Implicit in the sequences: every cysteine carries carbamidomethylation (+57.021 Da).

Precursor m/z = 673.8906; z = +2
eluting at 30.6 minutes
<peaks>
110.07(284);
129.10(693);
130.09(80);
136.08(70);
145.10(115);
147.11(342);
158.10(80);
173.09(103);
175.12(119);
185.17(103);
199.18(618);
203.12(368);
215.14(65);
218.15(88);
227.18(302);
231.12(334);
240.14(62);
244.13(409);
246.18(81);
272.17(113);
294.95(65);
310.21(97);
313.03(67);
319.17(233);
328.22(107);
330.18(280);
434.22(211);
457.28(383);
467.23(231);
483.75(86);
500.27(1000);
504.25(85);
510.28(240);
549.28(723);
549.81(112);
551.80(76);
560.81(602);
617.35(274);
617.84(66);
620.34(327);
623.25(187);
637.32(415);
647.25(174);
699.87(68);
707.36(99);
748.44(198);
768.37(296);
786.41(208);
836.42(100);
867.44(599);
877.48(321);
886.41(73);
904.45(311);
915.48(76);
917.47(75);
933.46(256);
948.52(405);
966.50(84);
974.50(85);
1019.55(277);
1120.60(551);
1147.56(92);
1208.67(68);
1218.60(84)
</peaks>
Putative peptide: LLTAAEKYPNVK - very high
Chemical formula: C62H103N15O18
Calculated monoisotopic mass: 1345.7606 Da
Cleavages seen: 10 of 11
Stretches of unproven order: P9-N10
Labelled peaks: y1-H2O (129.10) | a2 (199.18) | y10++ (560.81) | y10 (1120.60) | TAA internal (244.13) | y8 (948.52) | y4 (457.28) | y1 (147.11) | y5 (620.34) | y7 (877.48) | b2 (227.18) | y9 (1019.55) | y11++ (617.35) | y9++ (510.28) | y6 (748.44) | b3 (328.22) | b3-H2O (310.21) | y2 (246.18) | y1-NH3 (130.09) | y10-H2O++ (551.80) | imm. Y (136.08)

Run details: The sample was obtained from Homo sapiens. Frag. method: HCD.